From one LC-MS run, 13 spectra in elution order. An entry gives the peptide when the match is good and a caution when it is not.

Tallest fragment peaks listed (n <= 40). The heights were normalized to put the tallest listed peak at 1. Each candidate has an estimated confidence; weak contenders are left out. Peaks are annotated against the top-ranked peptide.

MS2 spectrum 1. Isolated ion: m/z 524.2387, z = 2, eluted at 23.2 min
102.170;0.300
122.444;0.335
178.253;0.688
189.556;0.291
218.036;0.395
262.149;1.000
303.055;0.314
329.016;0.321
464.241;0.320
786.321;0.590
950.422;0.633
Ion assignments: 262.149 = y2 +SR, 950.422 = y8, 786.321 = b7
Best hit: PSDEKNDSR - possible
Neutral mass: 1046.463 Da

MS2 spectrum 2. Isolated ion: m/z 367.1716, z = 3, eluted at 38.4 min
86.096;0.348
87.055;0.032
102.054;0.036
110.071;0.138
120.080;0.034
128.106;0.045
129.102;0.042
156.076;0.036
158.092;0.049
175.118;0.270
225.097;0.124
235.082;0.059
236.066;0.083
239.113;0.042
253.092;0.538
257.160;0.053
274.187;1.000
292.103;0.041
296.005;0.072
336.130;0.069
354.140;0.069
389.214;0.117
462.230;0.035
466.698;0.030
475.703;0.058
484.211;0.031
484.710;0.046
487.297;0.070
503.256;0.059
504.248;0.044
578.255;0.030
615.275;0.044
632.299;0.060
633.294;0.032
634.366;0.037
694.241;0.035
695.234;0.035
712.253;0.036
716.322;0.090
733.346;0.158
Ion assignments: no assignments
Best hit: none found
Neutral mass: 1098.493 Da

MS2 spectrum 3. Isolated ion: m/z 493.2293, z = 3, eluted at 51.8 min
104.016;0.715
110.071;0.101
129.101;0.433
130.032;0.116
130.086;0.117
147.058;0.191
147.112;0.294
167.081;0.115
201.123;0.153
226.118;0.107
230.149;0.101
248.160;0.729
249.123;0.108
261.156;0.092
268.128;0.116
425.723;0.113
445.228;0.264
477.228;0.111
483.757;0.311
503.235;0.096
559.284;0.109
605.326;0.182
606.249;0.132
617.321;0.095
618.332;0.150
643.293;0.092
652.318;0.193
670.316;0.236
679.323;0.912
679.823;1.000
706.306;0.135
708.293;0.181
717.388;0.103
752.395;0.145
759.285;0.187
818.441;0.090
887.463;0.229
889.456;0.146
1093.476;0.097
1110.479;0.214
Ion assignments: 147.112 = y1 +K, 248.160 = y2 +T, 477.228 = y4 +ND, 605.326 = y5 +K, 752.395 = y6 +F, 889.456 = y7 +H, 445.228 = y7(2+), 559.284 = y9(2+) +ID, 652.318 = y11(2+) +GE, 129.101 = y1-18, 130.086 = y1-17, 230.149 = y2-18, 147.058 = a1, 110.071 = immonium H
Best hit: C[+71.0371]GEIDHFKNDTK - probable
Neutral mass: 1476.666 Da

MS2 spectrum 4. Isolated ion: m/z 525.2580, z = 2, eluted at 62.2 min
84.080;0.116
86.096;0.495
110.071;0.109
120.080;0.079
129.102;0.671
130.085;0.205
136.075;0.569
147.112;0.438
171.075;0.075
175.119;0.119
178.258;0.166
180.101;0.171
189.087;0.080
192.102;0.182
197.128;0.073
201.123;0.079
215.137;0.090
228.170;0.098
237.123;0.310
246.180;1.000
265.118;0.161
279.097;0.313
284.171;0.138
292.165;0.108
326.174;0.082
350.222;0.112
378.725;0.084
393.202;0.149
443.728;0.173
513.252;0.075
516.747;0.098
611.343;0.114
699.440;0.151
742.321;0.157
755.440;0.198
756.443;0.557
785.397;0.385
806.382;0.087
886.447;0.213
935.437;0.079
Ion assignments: 147.112 = y1 +K, 284.171 = y2 +H, 611.343 = y5 +EVV, 785.397 = y6 +C[+71.0371], 393.202 = y6(2+), 886.447 = y7 +T, 443.728 = y7(2+), 265.118 = b2 +YT, 129.102 = y1-18, 130.085 = y1-17, 237.123 = a2, 516.747 = prec-17(2+), 84.080 = immonium K-17, 110.071 = immonium H, 136.075 = immonium Y
Best hit: YTC[+71.0371]EVVHK - probable
Neutral mass: 1048.501 Da

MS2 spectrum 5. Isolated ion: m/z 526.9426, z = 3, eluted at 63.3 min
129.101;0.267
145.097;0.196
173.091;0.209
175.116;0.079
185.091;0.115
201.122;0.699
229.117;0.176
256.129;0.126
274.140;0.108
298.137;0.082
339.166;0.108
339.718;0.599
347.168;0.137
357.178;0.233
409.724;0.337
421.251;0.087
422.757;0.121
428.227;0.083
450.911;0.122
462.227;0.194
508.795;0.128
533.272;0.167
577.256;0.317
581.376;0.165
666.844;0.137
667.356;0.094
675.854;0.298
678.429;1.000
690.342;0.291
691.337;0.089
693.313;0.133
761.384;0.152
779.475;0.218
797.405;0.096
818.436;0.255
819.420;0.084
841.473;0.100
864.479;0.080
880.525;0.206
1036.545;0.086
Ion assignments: 175.116 = y1 +R, 462.227 = y4 +GTE, 577.256 = y5 +D, 690.342 = y6 +I, 818.436 = y7 +K, 409.724 = y7(2+), 675.854 = y11(2+), 229.117 = b2 +DI, 761.384 = b6, 666.844 = y11-18(2+), 298.137 = b3-18, 201.122 = a2, 533.272 = SVKW[Dioxidation] internal
Best hit: DISVKW[Dioxidation]KIDGTER - probable
PTMs: dioxidation on W6; Monoisotopic mass: 1577.8049 Da; Neutral mass: 1577.806 Da

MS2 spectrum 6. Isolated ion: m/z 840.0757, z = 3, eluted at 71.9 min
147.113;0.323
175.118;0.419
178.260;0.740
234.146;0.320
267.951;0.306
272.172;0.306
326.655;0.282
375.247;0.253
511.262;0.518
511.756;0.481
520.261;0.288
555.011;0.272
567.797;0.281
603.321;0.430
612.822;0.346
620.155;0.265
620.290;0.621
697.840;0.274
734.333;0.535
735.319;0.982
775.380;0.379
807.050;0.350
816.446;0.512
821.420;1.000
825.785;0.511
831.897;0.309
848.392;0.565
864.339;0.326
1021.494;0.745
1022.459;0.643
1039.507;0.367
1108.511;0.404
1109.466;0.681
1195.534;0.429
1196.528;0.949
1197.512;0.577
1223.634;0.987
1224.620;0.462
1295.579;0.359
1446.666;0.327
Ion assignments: 147.113 = y1 +K, 620.290 = y6, 735.319 = y7 +N[+0.9840], 848.392 = y8 +L, 1022.459 = y9 +C[+71.0371], 1109.466 = y10 +S, 1196.528 = y11 +S, 1295.579 = y12 +V, 1039.507 = b10, 520.261 = b10(2+), 1223.634 = b12 +LA, 1021.494 = b10-18, 511.262 = b10-18(2+), 511.756 = b10-17(2+), 567.797 = b11-18(2+), 603.321 = b12-18(2+)
Best hit: LTSLHTGNQSLAVSSC[+71.0371]LN[+0.9840]GTEGEK - probable
Neutral mass: 2517.205 Da

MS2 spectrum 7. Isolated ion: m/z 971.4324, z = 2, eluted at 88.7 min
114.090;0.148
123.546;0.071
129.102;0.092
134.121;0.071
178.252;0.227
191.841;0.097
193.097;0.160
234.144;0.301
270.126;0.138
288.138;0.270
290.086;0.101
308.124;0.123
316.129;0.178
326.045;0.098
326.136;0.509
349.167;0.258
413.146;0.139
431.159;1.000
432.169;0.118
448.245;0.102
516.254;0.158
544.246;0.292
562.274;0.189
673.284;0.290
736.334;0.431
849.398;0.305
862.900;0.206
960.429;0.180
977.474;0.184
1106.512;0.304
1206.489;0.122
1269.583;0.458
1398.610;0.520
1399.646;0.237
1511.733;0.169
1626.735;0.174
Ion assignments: 234.144 = y2 +SK, 349.167 = y3 +D, 448.245 = y4 +V, 562.274 = y5 +N, 736.334 = y6 +C[+71.0371], 849.398 = y7 +L, 977.474 = y8 +Q, 1106.512 = y9 +E, 1269.583 = y10 +Y, 1398.610 = y11 +E, 1511.733 = y12 +I, 1626.735 = y13 +D, 316.129 = b2 +[+42.0106]-VC[+71.0371], 431.159 = b3 +D, 544.246 = b4 +I, 673.284 = b5 +E, 129.102 = y1-18, 960.429 = y8-17, 413.146 = b3-18, 114.090 = a1, 288.138 = a2
Best hit: [+42.0106]-VC[+71.0371]DIEYEQLC[+71.0371]NVDSK - unlikely
Neutral mass: 1940.850 Da

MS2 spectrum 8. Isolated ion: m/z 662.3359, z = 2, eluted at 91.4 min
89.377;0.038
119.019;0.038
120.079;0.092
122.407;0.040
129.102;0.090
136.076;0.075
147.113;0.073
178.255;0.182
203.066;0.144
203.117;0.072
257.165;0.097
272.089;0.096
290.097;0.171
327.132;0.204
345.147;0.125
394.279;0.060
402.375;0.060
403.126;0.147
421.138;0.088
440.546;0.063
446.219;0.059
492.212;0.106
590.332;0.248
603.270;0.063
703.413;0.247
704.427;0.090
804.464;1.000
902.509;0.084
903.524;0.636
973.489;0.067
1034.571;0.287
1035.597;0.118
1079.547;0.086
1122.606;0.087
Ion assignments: 147.113 = y1 +K, 590.332 = y5, 703.413 = y6 +L, 804.464 = y7 +T, 903.524 = y8 +V, 1034.571 = y9 +M, 203.066 = b2 +SN[+0.9840], 290.097 = b3 +S, 421.138 = b4 +M, 129.102 = y1-18, 272.089 = b3-18, 403.126 = b4-18
Best hit: SN[+0.9840]SMVTLGC[+71.0371]LVK - probable
Neutral mass: 1322.657 Da

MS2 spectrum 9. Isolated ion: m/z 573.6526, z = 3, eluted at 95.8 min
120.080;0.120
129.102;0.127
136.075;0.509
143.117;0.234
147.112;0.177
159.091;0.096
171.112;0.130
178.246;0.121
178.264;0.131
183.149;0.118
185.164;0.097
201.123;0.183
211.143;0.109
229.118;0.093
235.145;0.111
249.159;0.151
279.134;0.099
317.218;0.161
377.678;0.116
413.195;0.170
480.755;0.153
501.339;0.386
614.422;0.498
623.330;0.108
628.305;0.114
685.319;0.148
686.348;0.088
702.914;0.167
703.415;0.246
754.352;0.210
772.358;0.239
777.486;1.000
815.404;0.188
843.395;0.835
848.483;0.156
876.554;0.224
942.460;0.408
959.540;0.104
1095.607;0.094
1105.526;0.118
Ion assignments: 147.112 = y1 +K, 317.218 = y3 +GL, 501.339 = y5 +AL, 614.422 = y6 +L, 777.486 = y7 +Y, 876.554 = y8 +V, 628.305 = b5, 685.319 = b6 +G, 772.358 = b7 +S, 843.395 = b8 +A, 942.460 = b9 +V, 1105.526 = b10 +Y, 129.102 = y1-18, 754.352 = b7-18, 377.678 = b7-18(2+), 413.195 = b8-18(2+), 815.404 = a8, 143.117 = AV-28 internal, 171.112 = AV internal, 136.075 = immonium Y
Best hit: NRLEN[Deamidated]GSAVYLALGLK - likely; or N[Deamidated]RLENGSAVYLALGLK - unlikely
The fragments leave the site open.
Neutral mass: 1717.936 Da

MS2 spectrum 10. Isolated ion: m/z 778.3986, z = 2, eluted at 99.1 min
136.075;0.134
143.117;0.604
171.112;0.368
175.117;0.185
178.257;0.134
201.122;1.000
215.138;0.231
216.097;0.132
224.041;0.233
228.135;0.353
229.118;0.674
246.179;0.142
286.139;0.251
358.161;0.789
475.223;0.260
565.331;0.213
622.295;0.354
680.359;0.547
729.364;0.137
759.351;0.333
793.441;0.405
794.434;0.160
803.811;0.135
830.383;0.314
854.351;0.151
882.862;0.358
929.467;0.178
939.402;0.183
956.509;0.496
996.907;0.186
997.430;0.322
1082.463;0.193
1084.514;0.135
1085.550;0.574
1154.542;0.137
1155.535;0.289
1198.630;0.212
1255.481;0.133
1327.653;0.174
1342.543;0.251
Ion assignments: 246.179 = y2 +VK, 565.331 = y5 +GYV, 680.359 = y6 +N[Deamidated], 793.441 = y7 +I, 956.509 = y8 +Y, 1085.550 = y9 +E, 1198.630 = y10 +I, 1327.653 = y11 +E, 229.118 = b2 +DI, 358.161 = b3 +E, 201.122 = a2, 286.139 = IN[Deamidated]G internal, 136.075 = immonium Y
Best hit: DIEIEYIN[Deamidated]GYVVK - confident
PTMs: deamidation on N8; Monoisotopic mass: 1554.7817 Da; Neutral mass: 1554.783 Da

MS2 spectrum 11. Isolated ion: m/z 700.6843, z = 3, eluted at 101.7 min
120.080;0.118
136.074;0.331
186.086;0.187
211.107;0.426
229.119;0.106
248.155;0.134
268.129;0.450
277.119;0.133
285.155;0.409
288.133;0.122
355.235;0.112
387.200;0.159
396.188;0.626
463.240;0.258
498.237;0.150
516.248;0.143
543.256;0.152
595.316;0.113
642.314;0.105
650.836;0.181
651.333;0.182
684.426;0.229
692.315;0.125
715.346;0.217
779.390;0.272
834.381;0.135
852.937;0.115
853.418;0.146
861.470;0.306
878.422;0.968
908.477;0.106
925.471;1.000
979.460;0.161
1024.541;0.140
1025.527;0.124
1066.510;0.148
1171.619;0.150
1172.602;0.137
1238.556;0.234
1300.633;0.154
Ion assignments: 715.346 = y5, 925.471 = y7 +PI, 463.240 = y7(2+), 1024.541 = y8 +V, 1171.619 = y9 +F, 1300.633 = y10 +E, 650.836 = y10(2+), 779.390 = y13(2+) +GTV, 852.937 = y14(2+) +F, 211.107 = b2 +IN[Ammonia-loss], 268.129 = b3 +G, 396.188 = b4 +Q, 543.256 = b5 +F, 651.333 = y5-64, 861.470 = y7-64, 642.314 = y10-17(2+), 186.086 = GQ internal, 229.119 = VE internal, 277.119 = EF internal, 120.080 = immonium F
Best hit: IN[Ammonia-loss]GQFGTVEFVPIHFM[Oxidation]HK - likely
Neutral mass: 2099.031 Da

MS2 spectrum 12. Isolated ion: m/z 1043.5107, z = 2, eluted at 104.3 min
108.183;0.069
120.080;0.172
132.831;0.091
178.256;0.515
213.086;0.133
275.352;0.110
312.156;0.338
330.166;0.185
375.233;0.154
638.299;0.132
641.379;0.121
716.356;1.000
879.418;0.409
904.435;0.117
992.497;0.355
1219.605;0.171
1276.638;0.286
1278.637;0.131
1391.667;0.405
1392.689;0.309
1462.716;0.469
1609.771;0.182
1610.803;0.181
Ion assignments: 375.233 = y3 +ISR, 716.356 = y6 +PED, 879.418 = y7 +Y, 992.497 = y8 +L, 1219.605 = y10 +NI, 1276.638 = y11 +G, 1391.667 = y12 +N[Deamidated], 1462.716 = y13 +A, 1609.771 = y14 +F, 330.166 = b3 +ETV, 213.086 = b2-18, 312.156 = b3-18, 120.080 = immonium F
Best hit: ETVFFAN[Deamidated]GNILYPEDISR - confident
PTMs: deamidation on N7; Monoisotopic mass: 2085.0055 Da; Neutral mass: 2085.007 Da

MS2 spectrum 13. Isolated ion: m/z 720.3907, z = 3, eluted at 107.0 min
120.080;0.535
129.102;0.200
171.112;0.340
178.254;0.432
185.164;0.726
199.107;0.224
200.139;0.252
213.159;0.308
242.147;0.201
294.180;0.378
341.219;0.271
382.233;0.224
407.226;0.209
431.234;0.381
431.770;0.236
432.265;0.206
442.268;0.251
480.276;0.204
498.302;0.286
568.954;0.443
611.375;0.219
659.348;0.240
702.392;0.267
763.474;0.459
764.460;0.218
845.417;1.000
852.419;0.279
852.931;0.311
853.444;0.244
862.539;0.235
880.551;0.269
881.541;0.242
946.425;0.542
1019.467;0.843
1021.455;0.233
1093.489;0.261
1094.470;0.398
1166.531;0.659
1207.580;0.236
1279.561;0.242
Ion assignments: 294.180 = y2 +FK, 431.234 = y3 +H, 659.348 = y5 +ID, 845.417 = y7 +GE, 1019.467 = y8 +C[+71.0371], 1166.531 = y9 +F, 171.112 = b1 +[+42.0106]-K, 880.551 = b8, 129.102 = y1-18, 763.474 = b7-18, 764.460 = b7-17, 382.233 = b7-18(2+), 862.539 = b8-18, 431.770 = b8-18(2+), 432.265 = b8-17(2+), 185.164 = VL-28 internal, 199.107 = PT internal, 213.159 = VL internal, 611.375 = PTLSVL internal, 120.080 = immonium F
Best hit: [+42.0106]-KVLPTLSVLFC[+71.0371]GEIDHFK - unlikely
Neutral mass: 2158.150 Da

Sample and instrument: Yeast (Saccharomyces cerevisiae) strains expressing HA-tagged Tom40 or a Tom40-18 variant were compared with a pdr5-deletion strain carrying the empty p426-ADH vector, four replicates each. The design likely probes proteins associated with the mitochondrial outer membrane translocase Tom40. Experimental condition: organism: Saccharomyces cerevisiae. Peptides were produced with trypsin as the protease. Acquired with HCD fragmentation.